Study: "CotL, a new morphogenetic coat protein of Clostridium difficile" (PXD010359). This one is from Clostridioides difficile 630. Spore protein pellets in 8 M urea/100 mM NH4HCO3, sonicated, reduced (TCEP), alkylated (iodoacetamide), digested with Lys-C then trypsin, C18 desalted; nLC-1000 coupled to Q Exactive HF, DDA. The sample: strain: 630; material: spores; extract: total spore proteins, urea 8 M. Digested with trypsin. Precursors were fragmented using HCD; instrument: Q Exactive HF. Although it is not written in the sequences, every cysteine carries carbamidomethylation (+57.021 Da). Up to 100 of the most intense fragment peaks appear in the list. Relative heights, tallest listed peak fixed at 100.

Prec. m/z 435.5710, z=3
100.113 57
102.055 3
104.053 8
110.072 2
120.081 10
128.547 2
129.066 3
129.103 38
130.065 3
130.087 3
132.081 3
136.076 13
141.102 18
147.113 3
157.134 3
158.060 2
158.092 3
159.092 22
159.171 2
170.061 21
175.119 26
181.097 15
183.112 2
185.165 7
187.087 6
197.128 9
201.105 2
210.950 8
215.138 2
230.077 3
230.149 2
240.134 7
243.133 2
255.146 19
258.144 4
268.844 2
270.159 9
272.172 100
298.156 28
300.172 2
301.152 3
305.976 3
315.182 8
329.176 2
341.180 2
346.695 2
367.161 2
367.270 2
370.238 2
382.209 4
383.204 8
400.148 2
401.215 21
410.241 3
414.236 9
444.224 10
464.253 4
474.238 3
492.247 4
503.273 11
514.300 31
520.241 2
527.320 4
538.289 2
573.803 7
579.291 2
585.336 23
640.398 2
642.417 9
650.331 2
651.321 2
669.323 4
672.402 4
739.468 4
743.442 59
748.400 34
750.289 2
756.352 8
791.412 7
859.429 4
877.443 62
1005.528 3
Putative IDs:
#1 IWKEYAIEPR: 99%
Calculated monoisotopic mass: 1303.6925 Da
Precursor error: -1.0 ppm
Share of listed intensity explained: 50%
Backbone bonds with an ion: 8 of 9
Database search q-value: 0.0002
Protein match: Carbon monoxide dehydrogenase (cooS1, Q189R4)
Residues: 168-177
Residues whose order the peaks leave open: I1-W2
Peak assignments:
102.055 Imm-E
136.076 Imm-Y
158.092 y1-17
159.092 Imm-W
175.119 y1
215.138 internal IE-28
230.149 internal KE-28
240.134 internal KE-18
243.133 internal IE
255.146 y2-17
258.144 internal KE
272.172 y2
300.172 b2
315.182 internal WK
383.204 y3-18
401.215 y3
444.224 internal WKE
492.247 internal KEYA
503.273 y8^2
514.300 y4
585.336 y5
748.400 y6
791.412 b6
859.429 y7-18
877.443 y7